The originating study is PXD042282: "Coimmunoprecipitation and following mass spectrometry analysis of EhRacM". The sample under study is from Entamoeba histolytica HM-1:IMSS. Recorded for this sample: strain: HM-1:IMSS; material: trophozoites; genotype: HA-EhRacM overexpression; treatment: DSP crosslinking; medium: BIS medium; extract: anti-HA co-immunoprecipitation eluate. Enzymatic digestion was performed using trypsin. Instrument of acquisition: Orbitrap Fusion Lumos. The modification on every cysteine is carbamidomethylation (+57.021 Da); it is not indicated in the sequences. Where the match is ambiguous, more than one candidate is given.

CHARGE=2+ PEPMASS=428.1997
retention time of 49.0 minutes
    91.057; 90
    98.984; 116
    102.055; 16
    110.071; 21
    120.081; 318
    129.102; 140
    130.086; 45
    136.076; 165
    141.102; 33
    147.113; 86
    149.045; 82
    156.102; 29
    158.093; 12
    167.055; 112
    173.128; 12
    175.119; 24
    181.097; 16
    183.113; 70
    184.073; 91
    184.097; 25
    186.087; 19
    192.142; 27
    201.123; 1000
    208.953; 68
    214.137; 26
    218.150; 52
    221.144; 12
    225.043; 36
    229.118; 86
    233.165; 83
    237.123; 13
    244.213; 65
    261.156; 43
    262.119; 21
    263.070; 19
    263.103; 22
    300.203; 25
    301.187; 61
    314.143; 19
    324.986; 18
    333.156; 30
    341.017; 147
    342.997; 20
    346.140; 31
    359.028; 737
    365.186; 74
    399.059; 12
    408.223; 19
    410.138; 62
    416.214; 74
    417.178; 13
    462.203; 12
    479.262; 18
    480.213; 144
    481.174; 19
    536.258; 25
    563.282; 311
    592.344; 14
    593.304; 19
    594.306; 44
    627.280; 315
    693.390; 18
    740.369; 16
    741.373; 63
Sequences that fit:
- DLFDM(+15.99)AK | 0.99
Molecular formula: C37H58N8O13S
Calculated monoisotopic mass: 854.3844 Da
Mass error: +0.5 ppm
Bond coverage: 6 of 6
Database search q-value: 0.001
Peak labels:
147.11 → y(1)
218.15 → y(2)
365.19 → y(3)
480.21 → y(4)
627.28 → y(5)
314.14 → y(5)^2+
740.37 → y(6)
229.12 → b(2)
129.10 → y(1)-H2O
130.09 → y(1)-NH3
301.19 → y(3)-CH4SO
416.21 → y(4)-CH4SO
462.20 → y(4)-H2O
563.28 → y(5)-CH4SO
201.12 → a(2)
410.14 → FDM(+15.99) internal
481.17 → FDM(+15.99)A internal
120.08 → immonium F